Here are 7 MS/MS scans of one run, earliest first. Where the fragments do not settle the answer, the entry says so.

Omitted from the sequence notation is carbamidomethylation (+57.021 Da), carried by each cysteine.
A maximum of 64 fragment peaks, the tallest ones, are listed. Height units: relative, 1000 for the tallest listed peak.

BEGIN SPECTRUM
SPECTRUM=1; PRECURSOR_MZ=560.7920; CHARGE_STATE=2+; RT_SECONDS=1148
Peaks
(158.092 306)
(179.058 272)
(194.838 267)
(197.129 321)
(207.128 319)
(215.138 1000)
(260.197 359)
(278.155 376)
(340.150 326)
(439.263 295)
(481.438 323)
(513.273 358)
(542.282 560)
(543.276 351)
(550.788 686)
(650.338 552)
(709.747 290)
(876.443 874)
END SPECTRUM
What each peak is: no assignments
Best match: no confident match

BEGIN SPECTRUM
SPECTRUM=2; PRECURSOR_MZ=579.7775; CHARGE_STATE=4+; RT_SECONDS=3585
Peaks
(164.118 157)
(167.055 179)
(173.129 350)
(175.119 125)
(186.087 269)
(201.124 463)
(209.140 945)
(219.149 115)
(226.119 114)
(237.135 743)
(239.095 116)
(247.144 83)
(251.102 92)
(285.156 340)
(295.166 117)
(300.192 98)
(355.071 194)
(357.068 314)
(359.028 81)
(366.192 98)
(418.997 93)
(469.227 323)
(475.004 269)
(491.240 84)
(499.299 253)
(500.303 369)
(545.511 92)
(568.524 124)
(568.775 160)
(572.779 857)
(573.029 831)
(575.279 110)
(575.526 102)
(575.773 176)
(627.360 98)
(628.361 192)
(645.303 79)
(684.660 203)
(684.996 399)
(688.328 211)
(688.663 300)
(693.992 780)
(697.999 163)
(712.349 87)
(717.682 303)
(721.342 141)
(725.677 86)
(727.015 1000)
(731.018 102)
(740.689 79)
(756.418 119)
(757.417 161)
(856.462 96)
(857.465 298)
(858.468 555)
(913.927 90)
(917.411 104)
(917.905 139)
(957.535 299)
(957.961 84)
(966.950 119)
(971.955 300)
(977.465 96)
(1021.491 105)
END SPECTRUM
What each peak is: no assignments
Best match: no peptide assigned

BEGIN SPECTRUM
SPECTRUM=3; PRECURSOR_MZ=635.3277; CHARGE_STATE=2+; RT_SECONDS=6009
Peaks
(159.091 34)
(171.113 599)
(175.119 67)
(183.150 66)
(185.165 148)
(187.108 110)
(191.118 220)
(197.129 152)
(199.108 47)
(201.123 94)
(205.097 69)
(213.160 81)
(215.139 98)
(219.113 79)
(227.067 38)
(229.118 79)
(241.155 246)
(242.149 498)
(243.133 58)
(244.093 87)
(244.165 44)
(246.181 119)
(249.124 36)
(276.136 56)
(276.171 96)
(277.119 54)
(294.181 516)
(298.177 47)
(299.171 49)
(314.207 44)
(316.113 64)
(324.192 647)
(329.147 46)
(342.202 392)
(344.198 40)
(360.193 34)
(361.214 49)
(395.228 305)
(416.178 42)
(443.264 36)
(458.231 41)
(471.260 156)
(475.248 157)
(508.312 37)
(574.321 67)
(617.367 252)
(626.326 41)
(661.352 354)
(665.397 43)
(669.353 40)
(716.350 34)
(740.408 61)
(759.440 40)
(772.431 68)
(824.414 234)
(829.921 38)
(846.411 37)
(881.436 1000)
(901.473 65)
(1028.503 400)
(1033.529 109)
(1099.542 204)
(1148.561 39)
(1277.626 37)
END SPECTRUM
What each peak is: no assignments
Best match: unassigned

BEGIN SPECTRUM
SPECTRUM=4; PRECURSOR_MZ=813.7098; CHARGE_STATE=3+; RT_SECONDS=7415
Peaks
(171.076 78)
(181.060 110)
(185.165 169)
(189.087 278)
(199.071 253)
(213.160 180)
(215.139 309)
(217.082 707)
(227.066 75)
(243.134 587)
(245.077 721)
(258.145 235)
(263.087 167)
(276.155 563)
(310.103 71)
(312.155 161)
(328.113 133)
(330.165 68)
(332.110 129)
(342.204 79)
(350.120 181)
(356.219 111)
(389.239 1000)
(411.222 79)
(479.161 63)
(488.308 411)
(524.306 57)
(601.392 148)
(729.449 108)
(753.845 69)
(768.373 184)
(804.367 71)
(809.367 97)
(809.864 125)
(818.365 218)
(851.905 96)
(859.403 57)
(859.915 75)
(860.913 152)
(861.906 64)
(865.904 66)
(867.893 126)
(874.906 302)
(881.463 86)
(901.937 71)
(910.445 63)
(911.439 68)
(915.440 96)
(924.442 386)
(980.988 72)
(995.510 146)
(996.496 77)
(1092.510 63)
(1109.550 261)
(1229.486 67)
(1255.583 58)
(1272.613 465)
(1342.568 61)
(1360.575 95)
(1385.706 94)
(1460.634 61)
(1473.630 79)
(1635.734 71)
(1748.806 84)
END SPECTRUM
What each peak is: no assignments
Best match: not identified

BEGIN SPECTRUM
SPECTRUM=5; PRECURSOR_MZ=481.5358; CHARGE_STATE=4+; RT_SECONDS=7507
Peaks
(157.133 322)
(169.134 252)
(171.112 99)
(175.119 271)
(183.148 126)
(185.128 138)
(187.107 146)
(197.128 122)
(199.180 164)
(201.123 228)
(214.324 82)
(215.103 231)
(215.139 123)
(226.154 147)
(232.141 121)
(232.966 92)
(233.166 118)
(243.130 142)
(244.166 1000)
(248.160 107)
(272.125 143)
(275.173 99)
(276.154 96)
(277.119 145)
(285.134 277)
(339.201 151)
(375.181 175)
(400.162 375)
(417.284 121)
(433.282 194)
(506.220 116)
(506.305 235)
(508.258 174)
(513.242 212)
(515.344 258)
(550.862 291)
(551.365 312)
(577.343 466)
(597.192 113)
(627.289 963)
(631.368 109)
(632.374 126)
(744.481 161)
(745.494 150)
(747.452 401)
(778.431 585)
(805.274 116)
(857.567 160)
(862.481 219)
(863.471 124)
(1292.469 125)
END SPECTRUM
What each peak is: no assignments
Best match: unidentified

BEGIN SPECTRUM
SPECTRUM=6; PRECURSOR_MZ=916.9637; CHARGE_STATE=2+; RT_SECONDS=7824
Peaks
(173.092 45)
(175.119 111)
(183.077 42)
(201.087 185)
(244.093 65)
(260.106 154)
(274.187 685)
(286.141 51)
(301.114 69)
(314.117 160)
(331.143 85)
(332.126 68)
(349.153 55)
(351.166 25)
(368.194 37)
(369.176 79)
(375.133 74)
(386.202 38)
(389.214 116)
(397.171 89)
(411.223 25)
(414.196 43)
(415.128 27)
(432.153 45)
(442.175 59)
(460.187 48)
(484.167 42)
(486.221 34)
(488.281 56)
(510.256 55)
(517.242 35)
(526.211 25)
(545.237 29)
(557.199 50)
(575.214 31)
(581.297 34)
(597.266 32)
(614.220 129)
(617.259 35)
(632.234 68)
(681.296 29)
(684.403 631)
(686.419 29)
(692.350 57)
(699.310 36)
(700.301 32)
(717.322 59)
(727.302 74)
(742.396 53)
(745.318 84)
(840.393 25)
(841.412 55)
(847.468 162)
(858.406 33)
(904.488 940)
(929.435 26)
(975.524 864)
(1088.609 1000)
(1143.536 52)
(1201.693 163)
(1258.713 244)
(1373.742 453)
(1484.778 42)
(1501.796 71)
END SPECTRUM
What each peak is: no assignments
Best match: unassigned

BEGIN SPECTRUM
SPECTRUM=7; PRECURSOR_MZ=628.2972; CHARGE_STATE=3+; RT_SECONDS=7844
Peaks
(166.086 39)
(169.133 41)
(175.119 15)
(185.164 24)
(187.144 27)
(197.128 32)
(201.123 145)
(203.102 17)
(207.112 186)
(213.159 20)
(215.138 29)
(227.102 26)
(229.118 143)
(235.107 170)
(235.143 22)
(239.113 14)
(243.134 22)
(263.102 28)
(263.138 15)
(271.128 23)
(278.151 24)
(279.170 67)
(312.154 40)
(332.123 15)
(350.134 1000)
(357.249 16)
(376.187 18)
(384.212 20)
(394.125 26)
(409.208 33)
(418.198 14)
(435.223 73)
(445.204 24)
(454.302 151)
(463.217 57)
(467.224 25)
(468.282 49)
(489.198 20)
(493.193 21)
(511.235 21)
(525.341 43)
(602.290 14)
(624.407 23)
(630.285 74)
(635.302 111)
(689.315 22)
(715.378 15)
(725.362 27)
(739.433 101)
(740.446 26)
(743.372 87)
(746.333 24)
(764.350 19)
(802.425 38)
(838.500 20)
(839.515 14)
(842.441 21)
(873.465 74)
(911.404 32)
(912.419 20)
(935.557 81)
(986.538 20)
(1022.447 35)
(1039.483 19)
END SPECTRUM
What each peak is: no assignments
Best match: unassigned

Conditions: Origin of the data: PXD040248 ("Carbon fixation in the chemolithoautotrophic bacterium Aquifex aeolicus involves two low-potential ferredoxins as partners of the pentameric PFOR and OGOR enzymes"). The sample derives from Aquifex aeolicus. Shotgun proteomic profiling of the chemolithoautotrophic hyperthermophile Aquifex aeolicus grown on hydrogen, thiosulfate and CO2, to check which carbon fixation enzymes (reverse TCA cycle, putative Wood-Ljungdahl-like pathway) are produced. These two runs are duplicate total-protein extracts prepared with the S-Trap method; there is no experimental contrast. Recorded for this sample: strain: VF5; material: cells; medium: SME mineral medium with thiosulfate under H2/CO2; time: late exponential phase; extract: total protein extract (5% SDS), S-Trap digestion. Proteins were proteolysed with trypsin. Instrument = Q Exactive; fragmentation = HCD.